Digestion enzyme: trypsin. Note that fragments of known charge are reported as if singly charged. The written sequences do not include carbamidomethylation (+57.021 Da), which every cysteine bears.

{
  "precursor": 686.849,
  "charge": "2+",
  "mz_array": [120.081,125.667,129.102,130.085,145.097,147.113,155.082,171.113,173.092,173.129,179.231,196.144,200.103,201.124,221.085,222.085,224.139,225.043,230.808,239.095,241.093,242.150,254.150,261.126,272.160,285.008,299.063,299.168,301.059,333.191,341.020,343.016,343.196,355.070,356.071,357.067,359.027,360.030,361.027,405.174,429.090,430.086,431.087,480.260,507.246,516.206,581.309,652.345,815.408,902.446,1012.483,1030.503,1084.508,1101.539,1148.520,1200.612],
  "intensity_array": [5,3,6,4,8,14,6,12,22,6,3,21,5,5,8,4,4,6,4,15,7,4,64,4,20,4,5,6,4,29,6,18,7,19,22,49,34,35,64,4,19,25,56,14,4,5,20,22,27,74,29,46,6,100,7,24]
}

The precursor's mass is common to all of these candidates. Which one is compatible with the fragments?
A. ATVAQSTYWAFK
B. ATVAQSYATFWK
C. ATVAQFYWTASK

Answer: B

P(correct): 99%
Assigned peaks: y9 1101.539, y7 902.446, b3-H2O 254.150, y8 1030.503, y2 333.191, y8-H2O 1012.483, y6 815.408, y10 1200.612, b2 173.092, y5 652.345, y4 581.309, b3 272.160, y3 480.260, y1 147.113, int VA 171.113, a2 145.097, b4 343.196, b2-H2O 155.082, y1-H2O 129.102, y9-NH3 1084.508, int TV-CO 173.129, imm. F 120.081, int AQ 200.103, int TV 201.124, y1-NH3 130.085